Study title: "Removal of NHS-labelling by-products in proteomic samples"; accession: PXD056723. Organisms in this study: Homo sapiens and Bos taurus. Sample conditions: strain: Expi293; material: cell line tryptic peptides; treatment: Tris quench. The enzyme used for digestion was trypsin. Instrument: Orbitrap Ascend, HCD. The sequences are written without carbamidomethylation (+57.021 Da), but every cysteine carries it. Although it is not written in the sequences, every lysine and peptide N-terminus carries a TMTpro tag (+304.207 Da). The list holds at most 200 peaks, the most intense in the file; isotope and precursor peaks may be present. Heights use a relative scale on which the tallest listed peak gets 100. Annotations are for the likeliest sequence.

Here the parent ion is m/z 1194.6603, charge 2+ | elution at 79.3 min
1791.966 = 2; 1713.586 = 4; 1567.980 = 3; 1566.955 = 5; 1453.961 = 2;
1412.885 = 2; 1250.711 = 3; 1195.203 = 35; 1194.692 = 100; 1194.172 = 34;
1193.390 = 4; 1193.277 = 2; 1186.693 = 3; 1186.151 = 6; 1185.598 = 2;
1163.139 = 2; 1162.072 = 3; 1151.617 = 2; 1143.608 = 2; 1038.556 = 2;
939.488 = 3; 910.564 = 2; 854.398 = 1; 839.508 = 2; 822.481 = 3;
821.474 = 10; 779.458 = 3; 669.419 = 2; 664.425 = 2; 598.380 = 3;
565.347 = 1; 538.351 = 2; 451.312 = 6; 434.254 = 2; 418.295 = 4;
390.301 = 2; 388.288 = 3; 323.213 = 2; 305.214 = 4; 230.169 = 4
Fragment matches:
451.312 y1+ +K
598.380 y2+ +F
669.419 y3+ +A
910.564 y6+ +AGI
839.508 y13++
434.254 b1+ +E
939.488 b6+
1038.556 b7+ +V
1151.617 b8+ +L
1250.711 b9+ +V
1186.151 precursor-NH3++
305.214 cleaved tag
First choice: EYGGLDVLVNNAGIAFK [0.99]
Modifications: only the fixed ones
Chemical formula: C97[13C]14H176N22[15N]4O31
Calculated mass: 2387.3346 Da
Precursor mass error: -11.9 ppm
Share of listed intensity explained: 14%
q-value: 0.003
Residues the ladder does not order: Y2-G4, L5-D6, A12-I14